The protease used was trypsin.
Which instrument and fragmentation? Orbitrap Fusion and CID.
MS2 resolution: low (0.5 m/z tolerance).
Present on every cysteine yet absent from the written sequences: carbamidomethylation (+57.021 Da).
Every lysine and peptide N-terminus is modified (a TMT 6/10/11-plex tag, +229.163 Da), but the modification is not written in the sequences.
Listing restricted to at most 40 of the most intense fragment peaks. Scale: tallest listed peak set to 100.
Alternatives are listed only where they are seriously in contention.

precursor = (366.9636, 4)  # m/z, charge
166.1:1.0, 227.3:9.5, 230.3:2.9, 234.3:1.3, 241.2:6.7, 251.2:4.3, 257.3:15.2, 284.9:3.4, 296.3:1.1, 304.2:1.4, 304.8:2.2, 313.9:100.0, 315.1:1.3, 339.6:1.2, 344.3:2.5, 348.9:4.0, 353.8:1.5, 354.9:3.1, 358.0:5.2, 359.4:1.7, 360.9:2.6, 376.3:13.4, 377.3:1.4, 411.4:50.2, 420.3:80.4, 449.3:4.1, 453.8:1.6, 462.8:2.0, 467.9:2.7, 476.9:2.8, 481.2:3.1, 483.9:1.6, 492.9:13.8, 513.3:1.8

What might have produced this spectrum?
1) GGHSGVDIHK (firm)

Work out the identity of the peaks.
241.2 -> b3²⁺; 257.3 -> y2²⁺; 344.3 -> b2; 376.3 -> y1; 377.3 -> y1 13C; 411.4 -> b7-H2O²⁺; 420.3 -> b7²⁺; 449.3 -> y6²⁺; 476.9 -> b8²⁺; 481.2 -> b3; 492.9 -> y7²⁺

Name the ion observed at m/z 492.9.
That peak, m/z 492.9, is y7²⁺: the last 7 residues (SGVDIHK), charge 2+.

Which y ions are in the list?
y1, y2, y6 and y7.

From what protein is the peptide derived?
Aminoacyl-histidine dipeptidase (PAPYR_8280, A0ABQ8UAY5), residues 216 to 225.